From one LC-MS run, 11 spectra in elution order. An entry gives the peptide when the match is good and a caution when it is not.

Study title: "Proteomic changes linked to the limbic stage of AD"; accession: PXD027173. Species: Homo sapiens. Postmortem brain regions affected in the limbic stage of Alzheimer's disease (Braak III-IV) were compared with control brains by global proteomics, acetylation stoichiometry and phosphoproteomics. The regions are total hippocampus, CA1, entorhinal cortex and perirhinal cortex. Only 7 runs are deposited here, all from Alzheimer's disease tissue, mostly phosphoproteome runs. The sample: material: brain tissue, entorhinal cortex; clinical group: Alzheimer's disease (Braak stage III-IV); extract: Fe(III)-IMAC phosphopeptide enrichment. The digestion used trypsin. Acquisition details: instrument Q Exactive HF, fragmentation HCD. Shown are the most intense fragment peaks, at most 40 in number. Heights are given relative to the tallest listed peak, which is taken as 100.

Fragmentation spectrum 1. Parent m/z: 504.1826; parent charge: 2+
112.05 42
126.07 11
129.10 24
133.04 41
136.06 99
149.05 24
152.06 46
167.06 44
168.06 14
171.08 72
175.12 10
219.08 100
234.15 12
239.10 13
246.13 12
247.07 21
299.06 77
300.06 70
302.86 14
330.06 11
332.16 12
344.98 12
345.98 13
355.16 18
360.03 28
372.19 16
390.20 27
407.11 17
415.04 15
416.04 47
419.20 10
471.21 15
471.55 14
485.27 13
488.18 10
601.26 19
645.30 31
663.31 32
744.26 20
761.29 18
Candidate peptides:
- DMC(cam)LSS(ph)SK (prob. 0.55)
- DMC(cam)LS(ph)SSK (prob. 0.35)
- DMC(cam)LSSS(ph)K (prob. 0.10)
Peaks accounted for under the best match: y1-H2O 129.10; imm C(cam) 133.04; a2 219.08; y2 234.15; b2 247.07; y6-H3PO4²⁺ 332.16; y4-H3PO4 390.20; b3 407.11; y4 488.18; y5 601.26; y6-H3PO4 663.31; y6-NH3 744.26; y6 761.29

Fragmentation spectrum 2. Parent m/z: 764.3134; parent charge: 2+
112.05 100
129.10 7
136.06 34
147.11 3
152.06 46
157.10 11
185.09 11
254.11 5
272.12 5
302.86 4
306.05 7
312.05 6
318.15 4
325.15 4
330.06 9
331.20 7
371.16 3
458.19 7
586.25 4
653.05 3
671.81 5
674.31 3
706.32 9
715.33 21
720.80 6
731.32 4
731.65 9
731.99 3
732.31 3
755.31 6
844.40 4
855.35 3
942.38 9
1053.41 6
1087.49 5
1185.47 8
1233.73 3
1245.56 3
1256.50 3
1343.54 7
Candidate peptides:
- SPSADQSLEDS(ph)PSK (prob. 0.98)
Peaks accounted for: y1-H2O 129.10; y1 147.11; a2 157.10; b2 185.09; b3-H2O 254.11; b3 272.12; b4-H2O 325.15; y3 331.20; int PSAD 371.16; b5 458.19; b6 586.25; y13-H3PO4²⁺ 671.81; p-H3PO4²⁺ 715.33; y13²⁺ 720.80; p-H2O²⁺ 755.31; y8-H3PO4 844.40; y7 855.35; y8 942.38; y9-NH3 1053.41; y10-H3PO4 1087.49; y10 1185.47; y12-H3PO4 1245.56; y11 1256.50; y12 1343.54

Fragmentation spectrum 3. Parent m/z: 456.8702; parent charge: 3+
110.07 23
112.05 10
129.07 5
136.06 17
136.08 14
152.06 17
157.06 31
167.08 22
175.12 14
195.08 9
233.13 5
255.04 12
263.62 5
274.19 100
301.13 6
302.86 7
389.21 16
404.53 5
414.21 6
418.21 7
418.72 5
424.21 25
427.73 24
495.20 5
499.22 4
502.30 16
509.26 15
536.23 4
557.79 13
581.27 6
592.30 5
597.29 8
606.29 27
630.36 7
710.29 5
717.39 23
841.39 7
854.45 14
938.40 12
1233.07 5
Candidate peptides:
- SS(ph)PYHSQLDVR (prob. 0.95)
- S(ph)SPYHSQLDVR (prob. 0.05)
Peaks accounted for under the best match: imm H 110.07; imm Y 136.08; b2-H3PO4 157.06; y1 175.12; b2 255.04; y2 274.19; int YH 301.13; y3 389.21; y7-H2O²⁺ 418.72; p-H3PO4³⁺ 424.21; y7²⁺ 427.73; b9-H3PO4²⁺ 499.22; y4 502.30; y8²⁺ 509.26; y9²⁺ 557.79; y10-H3PO4²⁺ 592.30; y5 630.36; y6 717.39; y7 854.45

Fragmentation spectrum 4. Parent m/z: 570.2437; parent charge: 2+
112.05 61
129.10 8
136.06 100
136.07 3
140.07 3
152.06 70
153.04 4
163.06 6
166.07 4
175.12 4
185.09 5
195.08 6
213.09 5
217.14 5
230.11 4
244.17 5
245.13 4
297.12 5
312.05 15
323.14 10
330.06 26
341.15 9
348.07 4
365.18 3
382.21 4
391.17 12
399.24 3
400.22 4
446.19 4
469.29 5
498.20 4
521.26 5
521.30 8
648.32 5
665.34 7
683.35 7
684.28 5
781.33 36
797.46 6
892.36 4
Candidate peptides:
- ETQPWSS(ph)PK (prob. 0.65)
- ETQPWS(ph)SPK (prob. 0.30)
Peaks accounted for under the best match: y1-H2O 129.10; b2-H2O 213.09; y2 244.17; b3-H2O 341.15; y6²⁺ 391.17; y4-H3PO4 400.22; y7-H2O²⁺ 446.19; y4 498.20; y6-H3PO4 683.35; y5 684.28; y6 781.33; y7-NH3 892.36

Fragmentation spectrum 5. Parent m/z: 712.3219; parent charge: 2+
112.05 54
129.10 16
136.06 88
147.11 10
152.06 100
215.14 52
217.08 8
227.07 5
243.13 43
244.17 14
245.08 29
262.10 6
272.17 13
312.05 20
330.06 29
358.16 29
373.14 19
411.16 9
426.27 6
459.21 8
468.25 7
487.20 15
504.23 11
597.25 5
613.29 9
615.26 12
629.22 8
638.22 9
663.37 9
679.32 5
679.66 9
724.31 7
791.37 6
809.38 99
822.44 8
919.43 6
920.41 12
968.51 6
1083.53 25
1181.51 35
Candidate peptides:
- LEDEQPSTLS(ph)PK (prob. 0.99)
Peaks accounted for: y1-H2O 129.10; y1 147.11; a2 215.14; int ED-CO 217.08; int ED-H2O 227.07; b2 243.13; y2 244.17; int ED 245.08; b3 358.16; int DEQ 373.14; y3 411.16; y4-H3PO4 426.27; a4 459.21; b4 487.20; b5-H2O 597.25; b5 615.26; y7-H2O 791.37; y7 809.38; y8-H2O 919.43; y8-NH3 920.41; y9-H3PO4 968.51; y10-H3PO4 1083.53; y10 1181.51

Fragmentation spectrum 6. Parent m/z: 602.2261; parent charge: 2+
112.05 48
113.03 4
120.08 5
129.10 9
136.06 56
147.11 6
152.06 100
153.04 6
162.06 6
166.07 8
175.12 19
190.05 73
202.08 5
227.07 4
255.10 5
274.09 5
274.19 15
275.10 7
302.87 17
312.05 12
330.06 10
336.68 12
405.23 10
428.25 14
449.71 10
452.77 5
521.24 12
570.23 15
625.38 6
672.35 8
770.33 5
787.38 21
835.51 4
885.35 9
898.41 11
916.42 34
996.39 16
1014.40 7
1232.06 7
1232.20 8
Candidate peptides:
- (ac)-M(ox)EDS(ph)PTMVR (prob. 0.85)
- (ac)-M(ox)EDSPT(ph)MVR (prob. 0.15)
Peaks accounted for under the best match: a1 162.06; y1 175.12; b1 190.05; b2-CH4SO 255.10; y2 274.19; y6-H3PO4²⁺ 336.68; y3 405.23; p-CH4SO²⁺ 570.23; y6-H3PO4 672.35; y6 770.33; y7-H3PO4 787.38; y7 885.35; y8-H3PO4 916.42; y8-H2O 996.39; y8 1014.40

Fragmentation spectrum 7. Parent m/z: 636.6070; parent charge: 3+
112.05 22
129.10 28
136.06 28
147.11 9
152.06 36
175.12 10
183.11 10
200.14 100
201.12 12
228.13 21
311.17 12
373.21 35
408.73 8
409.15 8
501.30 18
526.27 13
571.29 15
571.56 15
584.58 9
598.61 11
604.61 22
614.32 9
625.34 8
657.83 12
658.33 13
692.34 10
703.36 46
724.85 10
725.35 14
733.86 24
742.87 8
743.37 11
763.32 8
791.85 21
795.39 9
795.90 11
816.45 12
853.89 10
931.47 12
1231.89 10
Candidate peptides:
- NLT(ph)SSS(ph)LNDISDKPEK (prob. 0.80)
- NLTS(ph)SS(ph)LNDISDKPEK (prob. 0.15)
Peaks accounted for under the best match: y1-H2O 129.10; y1 147.11; int IS-H2O 183.11; a2 200.14; int IS 201.12; b2 228.13; b3-H3PO4 311.17; y3 373.21; y7²⁺ 408.73; b3 409.15; y4 501.30; y10-NH3²⁺ 571.29; y11-H3PO4²⁺ 614.32; y12-H3PO4²⁺ 657.83; y12-H3PO4²⁺+i 658.33; y6 703.36; y14-H3PO4²⁺ 791.85; y7 816.45; y8 931.47

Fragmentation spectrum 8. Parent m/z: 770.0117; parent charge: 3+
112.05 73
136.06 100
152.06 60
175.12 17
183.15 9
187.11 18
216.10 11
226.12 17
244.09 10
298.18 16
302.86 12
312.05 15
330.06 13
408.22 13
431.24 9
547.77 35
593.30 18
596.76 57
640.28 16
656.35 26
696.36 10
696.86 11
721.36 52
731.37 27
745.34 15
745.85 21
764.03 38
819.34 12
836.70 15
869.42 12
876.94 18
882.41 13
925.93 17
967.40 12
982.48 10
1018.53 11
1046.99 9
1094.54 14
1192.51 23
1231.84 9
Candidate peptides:
- LS(ph)PQGQQPLSPQSGS(ph)PQQQR (prob. 0.80)
- LS(ph)PQGQQPLSPQS(ph)GSPQQQR (prob. 0.10)
Peaks accounted for under the best match: y1 175.12; int PLS 298.18; b4-H3PO4 408.22; y3 431.24; y10-H3PO4²⁺ 547.77; b6-H3PO4 593.30; y10²⁺ 596.76; y11²⁺ 640.28; y5 656.35; y13-H3PO4²⁺ 696.36; y13-H3PO4²⁺+i 696.86; b7-H3PO4 721.36; y13²⁺ 745.34; y13²⁺+i 745.85; b7 819.34; y8-H3PO4 869.42; y8 967.40; b10-H3PO4 1018.53; y10-H3PO4 1094.54; y10 1192.51

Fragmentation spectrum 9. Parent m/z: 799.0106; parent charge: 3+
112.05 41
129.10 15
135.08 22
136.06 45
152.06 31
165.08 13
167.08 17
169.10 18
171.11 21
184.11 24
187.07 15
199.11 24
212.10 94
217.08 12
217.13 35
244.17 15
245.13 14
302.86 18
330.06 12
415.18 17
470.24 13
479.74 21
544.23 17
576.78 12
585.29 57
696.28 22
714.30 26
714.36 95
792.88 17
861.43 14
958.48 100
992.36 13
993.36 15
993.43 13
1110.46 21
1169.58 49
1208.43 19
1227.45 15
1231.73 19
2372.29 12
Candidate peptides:
- TPTDEST(ph)PTSEPNPFPFHEGK (prob. 0.50)
- TPTDES(ph)TPTSEPNPFPFHEGK (prob. 0.30)
- TPTDESTPTS(ph)EPNPFPFHEGK (prob. 0.05)
Peaks accounted for under the best match: y1-H2O 129.10; a2 171.11; int PN-CO 184.11; int EG 187.07; b2 199.11; int PN 212.10; int TD 217.08; int PF-CO 217.13; int PF 245.13; b4 415.18; y4 470.24; y8²⁺ 479.74; b5 544.23; y10-NH3²⁺ 576.78; y10²⁺ 585.29; b7-H3PO4 714.30; y6 714.36; y7 861.43; y8 958.48; b9-H2O 992.36; b9-H2O+i 993.36; y10 1169.58; b11-H2O 1208.43

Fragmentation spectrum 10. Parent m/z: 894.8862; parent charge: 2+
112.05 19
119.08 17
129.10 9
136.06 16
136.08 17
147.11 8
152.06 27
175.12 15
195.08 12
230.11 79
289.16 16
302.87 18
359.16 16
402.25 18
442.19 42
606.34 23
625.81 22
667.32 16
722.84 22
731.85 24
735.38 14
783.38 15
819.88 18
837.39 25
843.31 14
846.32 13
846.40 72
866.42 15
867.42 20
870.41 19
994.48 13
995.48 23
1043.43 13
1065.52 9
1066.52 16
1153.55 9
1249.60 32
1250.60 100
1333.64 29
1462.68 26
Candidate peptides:
- TQET(ph)PSAQMEGFLNR (prob. 0.99)
Peaks accounted for: y1 175.12; b2 230.11; y2 289.16; b3 359.16; y3 402.25; b4-H3PO4 442.19; y5 606.34; y6 735.38; y7 866.42; y8 994.48; y9 1065.52; y11 1249.60

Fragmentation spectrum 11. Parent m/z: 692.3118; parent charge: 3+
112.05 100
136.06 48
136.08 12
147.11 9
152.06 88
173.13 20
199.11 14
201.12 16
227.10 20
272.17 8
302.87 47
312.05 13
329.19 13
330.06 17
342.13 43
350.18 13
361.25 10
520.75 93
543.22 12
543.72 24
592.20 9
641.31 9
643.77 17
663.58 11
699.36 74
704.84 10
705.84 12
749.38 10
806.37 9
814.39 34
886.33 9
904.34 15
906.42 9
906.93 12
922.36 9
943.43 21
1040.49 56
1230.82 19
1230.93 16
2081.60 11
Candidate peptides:
- TSPS(ph)PDSLGLPEDPC(cam)LGPR (prob. 0.40)
- TS(ph)PSPDSLGLPEDPC(cam)LGPR (prob. 0.35)
- TSPSPDS(ph)LGLPEDPC(cam)LGPR (prob. 0.15)
Peaks accounted for under the best match: y2 272.17; y3 329.19; int PED 342.13; y6²⁺ 350.18; y9²⁺ 520.75; y6 699.36; y7 814.39; b9-H2O 904.34; b9 922.36; y8 943.43; y9 1040.49